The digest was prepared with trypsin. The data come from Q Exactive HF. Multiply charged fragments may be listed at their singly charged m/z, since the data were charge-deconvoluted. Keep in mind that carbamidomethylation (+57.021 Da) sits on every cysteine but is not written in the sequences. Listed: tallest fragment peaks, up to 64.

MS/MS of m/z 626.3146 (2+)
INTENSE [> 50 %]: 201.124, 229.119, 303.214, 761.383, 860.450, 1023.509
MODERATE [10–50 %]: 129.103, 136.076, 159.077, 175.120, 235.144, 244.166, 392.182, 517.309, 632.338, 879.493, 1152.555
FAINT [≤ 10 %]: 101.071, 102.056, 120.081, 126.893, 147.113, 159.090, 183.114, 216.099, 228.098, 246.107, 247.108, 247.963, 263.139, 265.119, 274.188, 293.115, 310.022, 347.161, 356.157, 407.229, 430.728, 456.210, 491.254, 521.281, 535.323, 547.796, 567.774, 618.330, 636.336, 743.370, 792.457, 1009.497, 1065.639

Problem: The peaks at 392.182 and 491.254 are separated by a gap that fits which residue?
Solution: Here the gap is 99.072, a match for valine (V) with its residue mass of 99.068.

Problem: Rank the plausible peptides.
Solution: VEYVEDVDKR, probability 99%

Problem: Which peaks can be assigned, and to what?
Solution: y1 175.12; y2 303.21; y4 517.31; y5 632.34; y6 761.38; y7 860.45; y7^2 430.73; y8 1023.51; y9 1152.56; b2 229.12; b3 392.18; b4 491.25; y6-H2O 743.37; y9-H2O^2 567.77; a2 201.12; YV-CO internal 235.14; YV internal 263.14; EY-CO internal 265.12; EY internal 293.12; imm. E 102.06; imm. Y 136.08

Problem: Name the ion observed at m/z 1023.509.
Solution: m/z 1023.509: y8, the last 8 residues (YVEDVDKR), charge 1+.

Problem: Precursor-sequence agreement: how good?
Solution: theoretical_mz=626.3144; error=+0.3 ppm.